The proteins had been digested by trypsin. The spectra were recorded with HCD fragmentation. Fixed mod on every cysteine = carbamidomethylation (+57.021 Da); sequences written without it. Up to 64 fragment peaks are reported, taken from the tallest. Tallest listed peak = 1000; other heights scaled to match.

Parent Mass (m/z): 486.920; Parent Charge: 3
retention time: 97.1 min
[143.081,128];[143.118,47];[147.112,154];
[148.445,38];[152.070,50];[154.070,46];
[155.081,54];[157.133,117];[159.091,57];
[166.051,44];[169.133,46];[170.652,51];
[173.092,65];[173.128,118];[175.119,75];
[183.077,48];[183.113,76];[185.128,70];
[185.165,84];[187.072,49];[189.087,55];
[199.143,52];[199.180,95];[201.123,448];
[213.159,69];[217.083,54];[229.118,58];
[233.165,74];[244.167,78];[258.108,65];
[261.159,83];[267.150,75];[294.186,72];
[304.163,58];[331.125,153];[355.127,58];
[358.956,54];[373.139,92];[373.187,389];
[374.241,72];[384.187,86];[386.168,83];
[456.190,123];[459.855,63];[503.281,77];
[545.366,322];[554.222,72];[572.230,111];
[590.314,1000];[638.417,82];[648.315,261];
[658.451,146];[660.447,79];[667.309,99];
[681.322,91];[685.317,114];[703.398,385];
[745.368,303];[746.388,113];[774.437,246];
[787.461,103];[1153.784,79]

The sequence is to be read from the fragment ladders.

Precursor m/z 486.920 at 3+ works out to 1457.738 Da neutral mass.

Beginning at water plus a proton (19.018), read the y ions from the C-terminus:
y1 147.112: +128.094 = K
y3 374.241: +227.129 = a gap (could be A + R, or L/I + N, or Q + V, in either order)
y4 503.281: +129.040 = E
y5 590.314: +87.033 = S
y6 703.398: +113.084 = L/I
y7 774.437: +71.039 = A
Subtracting the last y ion from MH+: 684.31 = an open gap

b ladder, starting at 1.007 for a proton, read from the N-terminus:
b2 143.081: +142.074 = tentatively A + A
b3 258.108: +115.027 = D
b4 373.139: +115.031 = D
b(n) 572.230: +199.091 = a gap (could be A + Q, in either order)
b(n) 685.317: +113.087 = L/I

So far the sequence reads <142.074>DD<199.091>LALSE<227.129>K, with masses in place of the unread parts. L stands for leucine or isoleucine, which have the same mass.

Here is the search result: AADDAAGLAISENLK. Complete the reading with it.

Gap 142.074 -> AA (142.074)
Gap 199.091 -> AAG (199.096)
Gap 227.129 -> NL (227.127)
The whole peptide comes to 1457.736 Da, against 1457.738 measured.

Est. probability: 0.99
Matched peaks: 590.31: y5, 703.40: y6, 774.44: y7, 147.11: y1, 331.13: int SEN, 143.08: b2, 685.32: b8, 572.23: b7, 667.31: b8-H2O, 373.14: b4, 503.28: y4, 554.22: b7-H2O, 374.24: y3, 258.11: b3, 355.13: b4-H2O